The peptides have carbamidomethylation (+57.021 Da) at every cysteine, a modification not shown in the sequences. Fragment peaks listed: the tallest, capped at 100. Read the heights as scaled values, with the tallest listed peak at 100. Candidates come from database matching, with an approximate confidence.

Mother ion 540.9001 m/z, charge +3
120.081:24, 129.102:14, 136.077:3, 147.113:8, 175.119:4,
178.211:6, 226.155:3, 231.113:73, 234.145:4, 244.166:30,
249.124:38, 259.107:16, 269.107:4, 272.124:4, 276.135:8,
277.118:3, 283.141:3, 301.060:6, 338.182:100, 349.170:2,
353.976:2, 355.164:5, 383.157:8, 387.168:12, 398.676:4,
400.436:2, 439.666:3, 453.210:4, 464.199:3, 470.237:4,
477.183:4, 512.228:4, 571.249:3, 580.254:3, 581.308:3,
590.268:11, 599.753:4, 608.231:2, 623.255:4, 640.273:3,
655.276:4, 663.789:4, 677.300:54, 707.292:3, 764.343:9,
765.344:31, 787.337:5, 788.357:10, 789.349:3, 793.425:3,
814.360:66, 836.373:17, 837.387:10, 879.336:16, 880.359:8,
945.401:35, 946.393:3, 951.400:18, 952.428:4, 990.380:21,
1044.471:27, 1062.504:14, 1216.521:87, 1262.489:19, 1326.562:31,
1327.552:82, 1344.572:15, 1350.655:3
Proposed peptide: EFQGDVMHSHDYR (0.99)
Error: -0.1 ppm | Species: Trichoplusia ni | Order not fixed by the main ion series: E1-F2
Peak identities: imm. F = 120.08 | imm. Y = 136.08 | y1 = 175.12 | a2 = 249.12 | b2-18 = 259.11 | MH internal = 269.11 | GDV internal = 272.12 | FQ internal = 276.14 | b2 = 277.12 | y2 = 338.18 | b3-18 = 387.17 | y6-18(2+) = 398.68 | y3 = 453.21 | y7-18(2+) = 464.20 | HSHD internal = 477.18 | y9-18(2+) = 571.25 | y9(2+) = 580.25 | y4 = 590.27 | y10-18(2+) = 599.75 | y11-18(2+) = 663.79 | y5 = 677.30 | y6 = 814.36 | y7 = 945.40 | y8 = 1044.47 | y10 = 1216.52 | y11-18 = 1326.56 | y11-17 = 1327.55 | y11 = 1344.57

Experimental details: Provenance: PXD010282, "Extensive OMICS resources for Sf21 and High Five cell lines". Organisms in this study: Spodoptera frugiperda and Trichoplusia ni. Conditions of this sample: strain: High Five; material: cells; extract: tryptic peptides, high pH reversed-phase prefractionated; method: MaxQuant Andromeda peak list, HCD FTMS. Digestion: trypsin. Where isotope peaks gave a fragment's charge, it was converted to its singly charged m/z.